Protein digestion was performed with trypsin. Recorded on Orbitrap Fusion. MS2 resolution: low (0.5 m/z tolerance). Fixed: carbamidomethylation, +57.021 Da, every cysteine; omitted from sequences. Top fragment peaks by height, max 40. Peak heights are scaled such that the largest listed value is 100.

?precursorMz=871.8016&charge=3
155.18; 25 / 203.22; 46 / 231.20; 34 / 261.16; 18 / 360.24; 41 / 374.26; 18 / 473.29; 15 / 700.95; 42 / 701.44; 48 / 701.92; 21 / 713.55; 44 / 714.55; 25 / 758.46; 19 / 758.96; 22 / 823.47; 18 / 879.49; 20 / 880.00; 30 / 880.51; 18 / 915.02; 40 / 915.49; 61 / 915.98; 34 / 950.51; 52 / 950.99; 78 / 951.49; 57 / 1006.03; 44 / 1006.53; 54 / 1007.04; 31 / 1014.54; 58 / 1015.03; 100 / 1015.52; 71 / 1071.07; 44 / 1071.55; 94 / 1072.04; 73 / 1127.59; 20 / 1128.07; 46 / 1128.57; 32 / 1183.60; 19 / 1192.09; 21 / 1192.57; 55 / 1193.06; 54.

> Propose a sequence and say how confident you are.
VMELLQAAIEDTVSREDLAILQR
Posterior probability: 99%

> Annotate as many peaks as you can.
203.22 (a2); 231.20 (b2); 360.24 (b3); 473.29 (b4); 700.95 (y12^2+); 713.55 (y6); 758.46 (y13^2+); 879.49 (y15^2+); 915.02 (y16^2+); 950.51 (y17^2+); 1015.03 (y18^2+); 1071.55 (y19^2+); 1128.07 (y20^2+); 1192.57 (y21^2+)